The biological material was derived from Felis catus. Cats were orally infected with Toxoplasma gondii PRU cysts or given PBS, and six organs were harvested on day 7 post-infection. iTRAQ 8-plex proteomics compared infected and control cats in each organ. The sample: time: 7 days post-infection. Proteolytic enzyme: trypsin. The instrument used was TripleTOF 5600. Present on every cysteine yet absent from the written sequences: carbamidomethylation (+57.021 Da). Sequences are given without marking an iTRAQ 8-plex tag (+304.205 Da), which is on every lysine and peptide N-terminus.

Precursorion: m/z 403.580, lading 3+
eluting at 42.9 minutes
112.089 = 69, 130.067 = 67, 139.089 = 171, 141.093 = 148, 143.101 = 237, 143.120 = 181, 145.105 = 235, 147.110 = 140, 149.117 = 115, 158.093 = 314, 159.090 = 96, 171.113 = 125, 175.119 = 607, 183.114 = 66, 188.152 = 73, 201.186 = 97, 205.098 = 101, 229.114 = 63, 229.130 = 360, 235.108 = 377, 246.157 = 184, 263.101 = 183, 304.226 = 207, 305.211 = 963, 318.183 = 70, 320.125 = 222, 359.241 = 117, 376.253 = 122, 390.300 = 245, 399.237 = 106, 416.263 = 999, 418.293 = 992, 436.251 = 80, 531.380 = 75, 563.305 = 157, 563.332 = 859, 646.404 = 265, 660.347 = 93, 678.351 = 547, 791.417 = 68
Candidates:
1. LIDFGLAR, probability 0.70
2. ILDFGLAR, probability 0.25
These differ only by I and L, which have the same mass.
Measured neutral mass: 1207.718 Da
Fragment matches, taking the likeliest candidate:
| m/z | ion |
|---|---|
| 175.119 | y1 |
| 246.157 | y2 |
| 359.241 | y3 |
| 416.263 | y4 |
| 563.332 | y5 |
| 678.351 | y6 |
| 418.293 | b1 |
| 531.380 | b2 |
| 646.404 | b3 |
| 158.093 | y1-NH3 |
| 229.130 | y2-NH3 |
| 399.237 | y4-NH3 |
| 660.347 | y6-H2O |
| 390.300 | a1 |
| 171.113 | internal GL |
| 205.098 | internal FG |
| 235.108 | internal DF-CO |
| 263.101 | internal DF |
| 318.183 | internal FGL |
| 320.125 | internal DFG |
| 305.211 | tag ion |